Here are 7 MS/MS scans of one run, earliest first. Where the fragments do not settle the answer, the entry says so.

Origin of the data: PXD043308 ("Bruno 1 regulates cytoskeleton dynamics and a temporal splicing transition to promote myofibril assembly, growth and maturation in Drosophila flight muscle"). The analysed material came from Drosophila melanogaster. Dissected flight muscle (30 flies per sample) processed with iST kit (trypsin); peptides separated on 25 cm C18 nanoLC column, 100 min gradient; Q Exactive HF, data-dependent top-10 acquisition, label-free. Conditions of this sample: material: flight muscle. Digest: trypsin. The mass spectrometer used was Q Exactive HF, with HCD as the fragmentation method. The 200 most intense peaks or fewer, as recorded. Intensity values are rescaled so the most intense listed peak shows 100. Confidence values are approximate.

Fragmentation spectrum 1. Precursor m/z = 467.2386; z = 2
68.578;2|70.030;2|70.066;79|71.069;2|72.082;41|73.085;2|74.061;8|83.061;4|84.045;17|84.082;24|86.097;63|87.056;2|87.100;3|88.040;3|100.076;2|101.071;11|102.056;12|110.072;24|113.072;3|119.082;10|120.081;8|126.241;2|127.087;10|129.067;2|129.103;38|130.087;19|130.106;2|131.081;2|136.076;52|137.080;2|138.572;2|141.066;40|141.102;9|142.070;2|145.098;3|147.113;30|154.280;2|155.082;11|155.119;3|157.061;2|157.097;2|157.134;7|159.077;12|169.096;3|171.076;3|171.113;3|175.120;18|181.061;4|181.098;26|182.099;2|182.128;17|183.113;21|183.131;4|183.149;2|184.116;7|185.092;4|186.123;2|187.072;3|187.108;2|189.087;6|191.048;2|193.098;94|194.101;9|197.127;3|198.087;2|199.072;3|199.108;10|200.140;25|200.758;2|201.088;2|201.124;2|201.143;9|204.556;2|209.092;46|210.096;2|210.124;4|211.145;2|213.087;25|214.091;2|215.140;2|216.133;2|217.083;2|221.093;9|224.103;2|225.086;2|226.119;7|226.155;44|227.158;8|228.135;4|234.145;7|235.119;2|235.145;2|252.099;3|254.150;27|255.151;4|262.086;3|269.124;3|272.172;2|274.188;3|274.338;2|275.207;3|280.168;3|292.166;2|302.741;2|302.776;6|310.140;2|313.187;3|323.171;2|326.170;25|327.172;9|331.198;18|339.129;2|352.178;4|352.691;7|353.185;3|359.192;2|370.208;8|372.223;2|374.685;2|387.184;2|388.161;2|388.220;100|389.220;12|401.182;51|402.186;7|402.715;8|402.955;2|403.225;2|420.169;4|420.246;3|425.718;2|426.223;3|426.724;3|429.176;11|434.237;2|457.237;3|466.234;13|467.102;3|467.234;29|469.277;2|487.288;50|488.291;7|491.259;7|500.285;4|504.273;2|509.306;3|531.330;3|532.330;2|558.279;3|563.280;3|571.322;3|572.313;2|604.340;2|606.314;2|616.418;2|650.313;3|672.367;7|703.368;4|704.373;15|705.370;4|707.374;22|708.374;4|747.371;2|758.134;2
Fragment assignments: imm(P) = 70.07; imm(P) isotope = 71.07; imm(V) = 72.08; imm(V) isotope = 73.09; imm(E-H2O) = 84.05; imm(K-NH3) = 84.08; a1 = 102.06; y1-H2O = 129.10; y1-NH3 = 130.09; y1-H2O isotope = 130.11; imm(Y) = 136.08; imm(Y) isotope = 137.08; y1 = 147.11; a2 = 199.11; b2-H2O = 209.09; b2-H2O isotope = 210.10; y2-H2O = 216.13; y2 = 234.15; y5-H2O^2+ = 235.15; int(VGP) = 254.15; int(VGP) isotope = 255.15; y3-H2O = 313.19; y3 = 331.20; y4-H2O = 370.21; y4 = 388.22; y4 isotope = 389.22; y8^2+ = 402.72; b4-H2O = 429.18; y5-H2O = 469.28; y5 = 487.29; y5 isotope = 488.29; y7 = 707.37; y7 isotope = 708.37
Putative peptide: EPGYVGPSK
Conf.: 98%
Modified residues: none
Cleavages seen: 7 of 8
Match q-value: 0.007
Protein's organism: Drosophila melanogaster
Observed mass: 932.463 Da
Order taken from the database: G3-Y4

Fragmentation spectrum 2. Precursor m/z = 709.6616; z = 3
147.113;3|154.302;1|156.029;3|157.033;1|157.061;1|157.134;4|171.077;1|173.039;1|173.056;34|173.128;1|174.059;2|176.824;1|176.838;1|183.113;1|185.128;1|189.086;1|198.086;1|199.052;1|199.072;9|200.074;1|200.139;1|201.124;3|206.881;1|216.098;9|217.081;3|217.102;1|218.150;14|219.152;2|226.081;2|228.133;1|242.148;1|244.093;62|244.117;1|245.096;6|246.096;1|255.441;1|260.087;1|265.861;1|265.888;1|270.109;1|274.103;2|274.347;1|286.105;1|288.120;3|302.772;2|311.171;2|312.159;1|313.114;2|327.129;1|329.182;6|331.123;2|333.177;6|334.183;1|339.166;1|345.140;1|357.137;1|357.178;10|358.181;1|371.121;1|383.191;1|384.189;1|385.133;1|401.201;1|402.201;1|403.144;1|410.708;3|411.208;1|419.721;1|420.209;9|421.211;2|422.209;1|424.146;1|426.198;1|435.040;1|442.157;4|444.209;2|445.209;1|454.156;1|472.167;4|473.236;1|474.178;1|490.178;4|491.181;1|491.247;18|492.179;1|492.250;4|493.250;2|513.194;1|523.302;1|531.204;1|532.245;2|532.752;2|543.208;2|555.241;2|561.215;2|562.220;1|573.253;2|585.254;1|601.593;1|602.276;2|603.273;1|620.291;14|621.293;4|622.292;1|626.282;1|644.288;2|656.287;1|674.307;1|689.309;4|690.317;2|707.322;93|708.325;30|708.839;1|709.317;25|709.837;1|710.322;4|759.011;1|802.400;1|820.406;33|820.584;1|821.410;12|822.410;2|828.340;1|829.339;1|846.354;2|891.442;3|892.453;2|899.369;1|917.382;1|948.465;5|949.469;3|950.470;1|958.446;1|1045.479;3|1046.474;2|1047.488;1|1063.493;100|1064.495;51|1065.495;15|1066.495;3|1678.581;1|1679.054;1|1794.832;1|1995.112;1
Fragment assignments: no assignments
Putative peptide: no confident match
Observed mass: 2125.963 Da

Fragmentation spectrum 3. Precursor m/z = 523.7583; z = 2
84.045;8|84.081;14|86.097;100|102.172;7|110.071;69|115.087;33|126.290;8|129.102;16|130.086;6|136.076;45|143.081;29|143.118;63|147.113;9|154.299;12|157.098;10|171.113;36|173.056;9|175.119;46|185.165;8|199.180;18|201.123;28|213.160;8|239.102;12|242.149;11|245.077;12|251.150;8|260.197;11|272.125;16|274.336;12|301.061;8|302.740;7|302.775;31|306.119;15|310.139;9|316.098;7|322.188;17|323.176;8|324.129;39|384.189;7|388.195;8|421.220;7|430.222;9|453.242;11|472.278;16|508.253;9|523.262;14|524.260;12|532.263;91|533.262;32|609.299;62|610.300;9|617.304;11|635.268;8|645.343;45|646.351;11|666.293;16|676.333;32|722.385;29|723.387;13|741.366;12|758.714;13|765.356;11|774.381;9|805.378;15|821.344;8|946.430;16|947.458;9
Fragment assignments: imm(E-H2O) = 84.05; imm(L/I) = 86.10; imm(H) = 110.07; y1 = 175.12; b3-H2O = 306.12; y2 = 322.19; b3 = 324.13; y7-H2O^2+ = 421.22; y7^2+ = 430.22; y4 = 508.25; y5 = 609.30; y5 isotope = 610.30; y6 = 722.39; y6 isotope = 723.39
Putative peptide: GEHLTGEFR as its M+1 isotope
Conf.: 85%
Lower-ranked matches: anything else (confidence 15%)
Modified residues: none
Cleavages seen: 6 of 8
Observed mass: 1045.502 Da (M+1 peak)
Order taken from the database: G1-E2, G6-E7

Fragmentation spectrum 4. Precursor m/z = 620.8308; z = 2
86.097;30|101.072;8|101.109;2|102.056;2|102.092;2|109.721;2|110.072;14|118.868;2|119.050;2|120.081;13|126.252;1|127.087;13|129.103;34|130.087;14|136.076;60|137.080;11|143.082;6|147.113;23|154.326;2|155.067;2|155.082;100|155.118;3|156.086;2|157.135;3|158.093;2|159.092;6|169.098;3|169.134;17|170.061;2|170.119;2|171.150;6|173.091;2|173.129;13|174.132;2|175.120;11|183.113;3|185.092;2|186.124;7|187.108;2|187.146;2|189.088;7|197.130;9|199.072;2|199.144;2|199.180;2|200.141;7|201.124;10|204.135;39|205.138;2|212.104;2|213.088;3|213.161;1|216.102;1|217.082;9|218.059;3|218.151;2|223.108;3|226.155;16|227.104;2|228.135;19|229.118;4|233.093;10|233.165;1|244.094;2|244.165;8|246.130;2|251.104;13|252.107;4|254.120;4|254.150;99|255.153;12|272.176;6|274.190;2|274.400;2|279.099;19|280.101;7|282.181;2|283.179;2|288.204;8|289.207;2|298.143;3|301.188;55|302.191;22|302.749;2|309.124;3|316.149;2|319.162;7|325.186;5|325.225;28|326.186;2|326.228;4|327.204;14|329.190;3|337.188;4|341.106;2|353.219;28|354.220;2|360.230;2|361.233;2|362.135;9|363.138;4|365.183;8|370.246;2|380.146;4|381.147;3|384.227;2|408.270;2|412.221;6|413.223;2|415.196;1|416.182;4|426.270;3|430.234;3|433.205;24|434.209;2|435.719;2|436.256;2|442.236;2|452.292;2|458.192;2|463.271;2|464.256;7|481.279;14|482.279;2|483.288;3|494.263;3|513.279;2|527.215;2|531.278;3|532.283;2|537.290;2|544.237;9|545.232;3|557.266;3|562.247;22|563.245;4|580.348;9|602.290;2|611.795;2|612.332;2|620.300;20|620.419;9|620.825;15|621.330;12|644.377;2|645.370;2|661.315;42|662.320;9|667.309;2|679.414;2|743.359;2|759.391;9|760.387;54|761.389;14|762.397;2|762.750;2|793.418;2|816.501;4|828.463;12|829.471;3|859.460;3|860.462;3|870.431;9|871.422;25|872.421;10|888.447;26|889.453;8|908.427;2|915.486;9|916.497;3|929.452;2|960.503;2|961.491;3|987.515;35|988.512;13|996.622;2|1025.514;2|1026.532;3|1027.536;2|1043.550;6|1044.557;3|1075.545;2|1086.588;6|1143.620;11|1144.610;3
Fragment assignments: no assignments
Putative peptide: no peptide assigned
Observed mass: 1239.647 Da

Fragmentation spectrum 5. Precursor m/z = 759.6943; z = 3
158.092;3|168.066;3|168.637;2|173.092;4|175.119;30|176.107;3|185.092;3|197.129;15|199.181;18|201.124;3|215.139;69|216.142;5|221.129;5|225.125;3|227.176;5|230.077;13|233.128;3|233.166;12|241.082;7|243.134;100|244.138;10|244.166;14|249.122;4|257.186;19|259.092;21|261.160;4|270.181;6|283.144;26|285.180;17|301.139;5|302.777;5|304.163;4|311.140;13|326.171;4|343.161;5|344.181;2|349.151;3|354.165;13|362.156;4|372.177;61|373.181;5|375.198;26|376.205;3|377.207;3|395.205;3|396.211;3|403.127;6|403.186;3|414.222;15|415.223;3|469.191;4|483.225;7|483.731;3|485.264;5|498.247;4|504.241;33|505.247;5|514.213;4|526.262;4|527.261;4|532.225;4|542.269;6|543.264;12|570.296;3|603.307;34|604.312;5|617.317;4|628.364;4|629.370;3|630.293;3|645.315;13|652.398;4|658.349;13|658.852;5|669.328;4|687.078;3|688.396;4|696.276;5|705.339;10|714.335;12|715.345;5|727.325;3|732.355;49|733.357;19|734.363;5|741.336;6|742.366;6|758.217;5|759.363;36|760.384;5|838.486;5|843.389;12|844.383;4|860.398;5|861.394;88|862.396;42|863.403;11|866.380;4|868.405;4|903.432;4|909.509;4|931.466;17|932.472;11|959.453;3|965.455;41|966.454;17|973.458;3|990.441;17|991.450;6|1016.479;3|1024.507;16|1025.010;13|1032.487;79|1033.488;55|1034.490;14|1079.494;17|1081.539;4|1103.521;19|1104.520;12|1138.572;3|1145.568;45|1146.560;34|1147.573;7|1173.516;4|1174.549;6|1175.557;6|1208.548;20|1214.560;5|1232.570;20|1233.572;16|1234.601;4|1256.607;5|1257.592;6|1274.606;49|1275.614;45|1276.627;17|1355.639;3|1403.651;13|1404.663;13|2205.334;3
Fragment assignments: no assignments
Putative peptide: no reliable match
Observed mass: 2276.061 Da
Seems to contain ions of: YFENPYYFYGR, 2+, precursor 759.84. Ions: y1 = 175.12; b2 = 311.14; y3 = 395.21; y4 = 542.27; y5 = 705.34; y7 = 965.46; y8 = 1079.49

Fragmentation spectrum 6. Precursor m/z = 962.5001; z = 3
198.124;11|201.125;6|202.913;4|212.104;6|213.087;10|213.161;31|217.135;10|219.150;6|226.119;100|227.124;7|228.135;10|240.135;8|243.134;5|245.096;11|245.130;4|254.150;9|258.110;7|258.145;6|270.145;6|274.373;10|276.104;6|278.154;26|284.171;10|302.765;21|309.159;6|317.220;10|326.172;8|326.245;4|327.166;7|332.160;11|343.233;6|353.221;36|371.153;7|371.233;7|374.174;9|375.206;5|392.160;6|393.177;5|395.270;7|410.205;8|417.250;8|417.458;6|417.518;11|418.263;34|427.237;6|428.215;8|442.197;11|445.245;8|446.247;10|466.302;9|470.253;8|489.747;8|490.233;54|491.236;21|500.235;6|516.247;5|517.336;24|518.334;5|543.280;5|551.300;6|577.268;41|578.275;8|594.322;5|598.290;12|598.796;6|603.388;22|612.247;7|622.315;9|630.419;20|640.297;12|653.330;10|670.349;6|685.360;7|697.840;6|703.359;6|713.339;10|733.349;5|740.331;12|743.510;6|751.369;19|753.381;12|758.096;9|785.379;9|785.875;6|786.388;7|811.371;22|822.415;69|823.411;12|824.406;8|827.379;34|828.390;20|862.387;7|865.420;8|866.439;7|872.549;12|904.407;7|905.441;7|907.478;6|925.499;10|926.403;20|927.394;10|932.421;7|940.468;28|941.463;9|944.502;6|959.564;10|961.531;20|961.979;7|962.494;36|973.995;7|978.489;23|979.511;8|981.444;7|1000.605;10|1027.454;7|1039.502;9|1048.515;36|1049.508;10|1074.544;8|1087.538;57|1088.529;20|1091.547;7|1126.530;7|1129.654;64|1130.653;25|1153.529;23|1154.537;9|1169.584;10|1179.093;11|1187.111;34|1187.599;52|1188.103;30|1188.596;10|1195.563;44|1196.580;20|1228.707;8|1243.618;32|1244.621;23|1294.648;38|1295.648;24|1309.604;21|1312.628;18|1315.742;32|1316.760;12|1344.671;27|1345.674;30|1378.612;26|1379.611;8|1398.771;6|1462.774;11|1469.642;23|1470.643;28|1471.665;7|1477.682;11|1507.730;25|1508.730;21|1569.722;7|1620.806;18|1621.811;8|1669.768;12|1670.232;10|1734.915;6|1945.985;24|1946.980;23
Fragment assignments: no assignments
Putative peptide: unidentified
Observed mass: 2884.478 Da

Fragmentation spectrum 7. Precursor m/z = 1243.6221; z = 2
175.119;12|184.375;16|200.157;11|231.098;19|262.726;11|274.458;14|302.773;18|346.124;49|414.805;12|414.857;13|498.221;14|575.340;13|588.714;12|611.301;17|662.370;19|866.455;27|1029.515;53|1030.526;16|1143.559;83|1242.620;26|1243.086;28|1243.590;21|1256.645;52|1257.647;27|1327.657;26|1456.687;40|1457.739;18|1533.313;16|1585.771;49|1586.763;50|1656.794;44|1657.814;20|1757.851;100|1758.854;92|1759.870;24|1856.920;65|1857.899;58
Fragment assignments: no assignments
Putative peptide: unidentified
Observed mass: 2485.230 Da